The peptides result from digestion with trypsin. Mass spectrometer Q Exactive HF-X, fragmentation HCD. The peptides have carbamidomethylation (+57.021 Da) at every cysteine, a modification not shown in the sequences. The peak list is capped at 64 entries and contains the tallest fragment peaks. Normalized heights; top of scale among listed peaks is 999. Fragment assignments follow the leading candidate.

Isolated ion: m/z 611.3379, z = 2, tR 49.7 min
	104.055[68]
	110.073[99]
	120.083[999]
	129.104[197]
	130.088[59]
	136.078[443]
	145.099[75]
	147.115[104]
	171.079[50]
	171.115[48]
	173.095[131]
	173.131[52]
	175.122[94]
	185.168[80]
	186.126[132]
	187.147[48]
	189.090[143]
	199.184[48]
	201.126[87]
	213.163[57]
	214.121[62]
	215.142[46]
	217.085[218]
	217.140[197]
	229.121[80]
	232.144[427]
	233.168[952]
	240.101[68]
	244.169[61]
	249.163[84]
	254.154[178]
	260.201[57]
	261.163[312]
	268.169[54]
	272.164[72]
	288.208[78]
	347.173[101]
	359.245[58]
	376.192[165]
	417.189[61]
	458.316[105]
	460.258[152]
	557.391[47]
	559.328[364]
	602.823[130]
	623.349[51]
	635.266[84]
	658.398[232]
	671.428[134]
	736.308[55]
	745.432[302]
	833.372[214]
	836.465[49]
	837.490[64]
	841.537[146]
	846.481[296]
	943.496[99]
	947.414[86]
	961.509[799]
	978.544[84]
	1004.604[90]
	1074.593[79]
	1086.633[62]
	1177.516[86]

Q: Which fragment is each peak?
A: 120.083 [F immonium], 171.079 [int TS-H2O], 175.122 [y1], 185.168 [int VI-CO], 189.090 [int TS], 201.126 [int LD-CO], 213.163 [int VI], 217.085 [int DT], 229.121 [int LD], 232.144 [y2], 233.168 [a2], 261.163 [b2], 347.173 [y3], 376.192 [b3], 460.258 [y4], 559.328 [y5], 602.823 [precursor-NH3^2], 658.398 [y6], 745.432 [y7], 846.481 [y8], 943.496 [y9-H2O], 961.509 [y9], 1074.593 [y10]

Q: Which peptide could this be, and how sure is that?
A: FLDTSVVIDGR
Estimated confidence: 99%
Next best: none in contention

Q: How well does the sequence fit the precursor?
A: That is an error of +17.3 ppm, since the calculated m/z is 611.3273.